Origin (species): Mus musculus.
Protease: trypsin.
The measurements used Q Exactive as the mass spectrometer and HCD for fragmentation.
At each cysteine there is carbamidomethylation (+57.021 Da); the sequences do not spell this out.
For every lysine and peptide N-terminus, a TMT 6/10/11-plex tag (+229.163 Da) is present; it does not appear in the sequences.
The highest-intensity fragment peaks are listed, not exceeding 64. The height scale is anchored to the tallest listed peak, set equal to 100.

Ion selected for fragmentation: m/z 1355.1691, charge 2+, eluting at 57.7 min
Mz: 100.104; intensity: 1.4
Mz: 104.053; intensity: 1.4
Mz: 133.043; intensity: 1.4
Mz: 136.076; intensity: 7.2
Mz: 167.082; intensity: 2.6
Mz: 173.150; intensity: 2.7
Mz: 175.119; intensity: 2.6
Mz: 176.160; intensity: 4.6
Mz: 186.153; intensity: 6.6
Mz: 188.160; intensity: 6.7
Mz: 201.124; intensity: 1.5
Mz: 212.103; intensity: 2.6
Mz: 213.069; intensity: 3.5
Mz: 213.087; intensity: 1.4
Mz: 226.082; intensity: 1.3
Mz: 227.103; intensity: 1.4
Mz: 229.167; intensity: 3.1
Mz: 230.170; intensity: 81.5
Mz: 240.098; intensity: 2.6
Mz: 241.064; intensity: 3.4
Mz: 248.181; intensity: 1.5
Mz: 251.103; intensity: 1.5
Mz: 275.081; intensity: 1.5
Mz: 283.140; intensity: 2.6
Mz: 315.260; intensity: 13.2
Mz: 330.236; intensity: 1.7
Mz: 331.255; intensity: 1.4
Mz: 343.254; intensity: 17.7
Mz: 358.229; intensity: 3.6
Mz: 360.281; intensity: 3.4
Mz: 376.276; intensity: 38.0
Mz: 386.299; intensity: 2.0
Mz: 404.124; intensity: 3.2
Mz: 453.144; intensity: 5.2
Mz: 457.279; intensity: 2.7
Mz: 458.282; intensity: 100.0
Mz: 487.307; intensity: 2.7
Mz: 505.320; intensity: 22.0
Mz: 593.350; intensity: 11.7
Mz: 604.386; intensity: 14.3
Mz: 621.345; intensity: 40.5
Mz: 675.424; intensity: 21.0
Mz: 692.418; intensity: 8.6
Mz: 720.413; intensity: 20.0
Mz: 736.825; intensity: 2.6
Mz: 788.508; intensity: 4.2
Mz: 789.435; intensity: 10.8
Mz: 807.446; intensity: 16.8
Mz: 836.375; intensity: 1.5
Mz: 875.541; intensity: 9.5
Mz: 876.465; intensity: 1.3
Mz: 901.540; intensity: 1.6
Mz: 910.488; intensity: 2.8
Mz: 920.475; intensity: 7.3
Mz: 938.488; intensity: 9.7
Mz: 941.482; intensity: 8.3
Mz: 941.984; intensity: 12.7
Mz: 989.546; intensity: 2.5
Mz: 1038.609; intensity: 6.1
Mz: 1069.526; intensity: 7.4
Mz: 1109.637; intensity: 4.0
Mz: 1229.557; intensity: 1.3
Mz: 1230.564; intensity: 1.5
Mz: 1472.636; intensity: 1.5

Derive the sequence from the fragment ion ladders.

Precursor neutral mass is 2708.324 Da (m/z 1355.1691, charge state 2+).

y series read C-terminus first; origin at water plus a proton (19.018):
y1 376.276: +357.258 = K(+229.16)
y2 505.320: +129.044 = E
y3 604.386: +99.066 = V
y4 675.424: +71.038 = A
y5 788.508: +113.084 = L/I
y6 875.541: +87.033 = S
y7 1038.609: +163.068 = Y
y8 1109.637: +71.028 = A
The whole peptide (MH+) lies 1599.69 above the last y ion, matching a stretch of undetermined residues

b series, read from the N-terminus, beginning at a proton (1.007):
b1 343.254: +342.247 = L/I with the terminal +229.16
b2 458.282: +115.028 = D
b3 621.345: +163.063 = Y
b4 720.413: +99.068 = V
b5 807.446: +87.033 = S
b6 938.488: +131.042 = M
b7 1069.526: +131.038 = M
b8 1229.557: +160.031 = C(+57.02)
b10 1472.636: +243.079 = a mass that would fit D + Q, or E + N

b 1472.636 plus y 1109.637 differs from the neutral mass plus two protons by 128.07 = Q

So far the sequence reads LDYVSMMC<gap 243.079>QAYSLAVEK, with masses in place of the unread parts. Read L as L or I.

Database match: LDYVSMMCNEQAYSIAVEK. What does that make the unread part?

243.079 = NE (calculated 243.086)
Whole peptide: calculated 2708.327 Da, measured 2708.324.

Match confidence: 99%
Ions assigned: 458.282 -> b2+, 230.170 -> intact tag, 621.345 -> b3+, 376.276 -> y1+, 505.320 -> y2+, 675.424 -> y4+, 720.413 -> b4+, 343.254 -> b1+, 807.446 -> b5+, 604.386 -> y3+, 315.260 -> a1+, 593.350 -> a3+, 789.435 -> b5-H2O+, 938.488 -> b6+, 875.541 -> y6+, 692.418 -> a4+, 1069.526 -> b7+, 920.475 -> b6-H2O+, 136.076 -> imm Y, 1038.609 -> y7+, 788.508 -> y5+, 1109.637 -> y8+, 404.124 -> int CNE, 910.488 -> a6+, 487.307 -> y2-H2O+, 201.124 -> int SI, 1230.564 -> b8+ isotope, 251.103 -> int YS, 275.081 -> int CN, 1472.636 -> b10+, 133.043 -> imm C(cam), 104.053 -> imm M, 1229.557 -> b8+